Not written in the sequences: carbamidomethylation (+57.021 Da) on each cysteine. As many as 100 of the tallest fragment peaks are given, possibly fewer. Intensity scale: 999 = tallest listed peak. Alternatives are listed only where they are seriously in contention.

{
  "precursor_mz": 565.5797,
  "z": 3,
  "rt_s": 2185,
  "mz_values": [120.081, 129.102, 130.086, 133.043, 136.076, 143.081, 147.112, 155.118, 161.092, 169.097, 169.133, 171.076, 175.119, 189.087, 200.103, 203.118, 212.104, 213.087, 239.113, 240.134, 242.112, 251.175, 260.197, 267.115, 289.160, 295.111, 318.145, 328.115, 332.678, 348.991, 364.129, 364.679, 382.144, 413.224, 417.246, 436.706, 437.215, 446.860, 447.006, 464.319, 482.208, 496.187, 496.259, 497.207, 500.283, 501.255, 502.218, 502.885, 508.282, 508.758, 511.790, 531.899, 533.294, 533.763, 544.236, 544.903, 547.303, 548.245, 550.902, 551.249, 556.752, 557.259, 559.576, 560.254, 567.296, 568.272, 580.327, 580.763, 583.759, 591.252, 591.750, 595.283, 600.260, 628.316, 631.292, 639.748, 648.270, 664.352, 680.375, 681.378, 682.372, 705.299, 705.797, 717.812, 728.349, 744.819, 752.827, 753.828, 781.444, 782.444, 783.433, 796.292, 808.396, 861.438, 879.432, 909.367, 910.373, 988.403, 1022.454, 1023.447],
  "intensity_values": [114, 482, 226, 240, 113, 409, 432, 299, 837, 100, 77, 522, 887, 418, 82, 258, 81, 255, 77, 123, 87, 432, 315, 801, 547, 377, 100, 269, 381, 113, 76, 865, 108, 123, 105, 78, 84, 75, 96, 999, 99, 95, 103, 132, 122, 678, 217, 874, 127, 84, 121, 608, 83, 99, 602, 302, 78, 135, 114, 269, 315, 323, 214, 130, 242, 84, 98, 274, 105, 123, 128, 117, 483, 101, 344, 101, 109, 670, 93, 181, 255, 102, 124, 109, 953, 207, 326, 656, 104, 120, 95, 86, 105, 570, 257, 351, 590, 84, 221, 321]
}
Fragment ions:
175.119 y(1) +R
417.246 y(3) +LE
909.367 y(8)
583.759 y(11)^2 +GLS
705.299 y(13)^2 +NE
753.828 y(14)^2 +P
502.885 y(14)^3
531.899 y(15)^3 +S
189.087 b(2) +TS
744.819 y(14)-H2O^2
171.076 b(2)-H2O
161.092 a(2)
559.576 p-H2O^3
705.797 y(13)^2+i
Interpretation: TSPNEGLSGNPADLER + a calcium ion in place of two protons (+37.947 Da) (site open), probability 0.40
Precursor neutral mass: 1693.717 Da

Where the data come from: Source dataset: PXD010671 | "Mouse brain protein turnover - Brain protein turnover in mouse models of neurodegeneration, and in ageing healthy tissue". The sample is from Mus musculus. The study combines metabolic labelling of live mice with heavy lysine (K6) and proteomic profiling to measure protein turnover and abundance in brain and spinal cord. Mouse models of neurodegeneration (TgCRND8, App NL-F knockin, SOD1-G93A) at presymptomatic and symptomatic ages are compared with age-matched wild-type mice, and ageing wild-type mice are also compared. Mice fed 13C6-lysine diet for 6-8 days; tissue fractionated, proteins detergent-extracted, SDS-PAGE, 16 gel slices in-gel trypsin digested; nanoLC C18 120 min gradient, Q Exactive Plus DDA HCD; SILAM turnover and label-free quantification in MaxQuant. Sample details: medium: heavy lysine (13C6-lysine) diet. Cleaved with trypsin. Fragmentation = HCD.